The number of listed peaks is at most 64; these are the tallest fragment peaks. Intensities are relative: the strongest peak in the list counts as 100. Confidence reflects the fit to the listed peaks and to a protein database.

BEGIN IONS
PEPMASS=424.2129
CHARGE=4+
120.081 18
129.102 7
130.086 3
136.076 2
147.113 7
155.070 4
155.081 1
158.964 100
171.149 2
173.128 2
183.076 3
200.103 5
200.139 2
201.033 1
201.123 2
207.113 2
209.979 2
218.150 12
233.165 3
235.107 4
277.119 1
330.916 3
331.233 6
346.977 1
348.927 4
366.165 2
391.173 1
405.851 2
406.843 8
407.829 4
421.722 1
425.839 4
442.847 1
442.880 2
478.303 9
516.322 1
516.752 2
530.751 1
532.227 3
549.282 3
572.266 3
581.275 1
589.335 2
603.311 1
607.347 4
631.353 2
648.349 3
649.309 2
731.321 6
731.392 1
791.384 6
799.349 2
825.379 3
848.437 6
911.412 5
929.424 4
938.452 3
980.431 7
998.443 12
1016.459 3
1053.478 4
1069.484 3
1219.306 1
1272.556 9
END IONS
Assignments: 120.081 [F immonium]; 129.102 [y1-H2O]; 130.086 [y1-NH3]; 147.113 [y1]; 183.076 [b2-NH3]; 200.103 [b2]; 200.139 [y2-H2O]; 201.123 [y2-NH3]; 218.150 [y2]; 331.233 [y3]; 366.165 [b7²⁺]; 478.303 [y4]; 589.335 [y5-H2O]; 607.347 [y5]; 731.321 [b7]; 911.412 [b9-H2O]; 929.424 [b9]; 998.443 [b10-H2O]; 1016.459 [b10]; 1069.484 [b11-H2O]
Candidates, best first:
  AQAGHHEPTSAEFIAK (99%)
Precursor error: +0.3 ppm
Intensity explained: 34%
Measured neutral mass: 1692.822 Da

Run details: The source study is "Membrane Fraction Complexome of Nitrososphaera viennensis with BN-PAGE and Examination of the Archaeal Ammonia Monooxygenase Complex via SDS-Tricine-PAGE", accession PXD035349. Material from Nitrososphaera viennensis EN76 was analysed. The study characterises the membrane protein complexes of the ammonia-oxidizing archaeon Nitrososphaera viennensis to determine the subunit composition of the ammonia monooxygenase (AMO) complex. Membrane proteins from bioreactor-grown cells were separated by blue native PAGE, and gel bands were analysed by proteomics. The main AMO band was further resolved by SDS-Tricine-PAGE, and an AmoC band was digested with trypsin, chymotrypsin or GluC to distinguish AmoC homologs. The sample: strain: EN76; material: membrane fraction; medium: freshwater medium with ammonium chloride and pyruvate; setting: continuous bioreactor culture; extract: n-dodecyl-beta-D-maltoside solubilised membrane proteins, gel bands. Protease: trypsin. Instrument for these spectra: Q Exactive HF. Where isotope peaks gave a fragment's charge, it was converted to its singly charged m/z.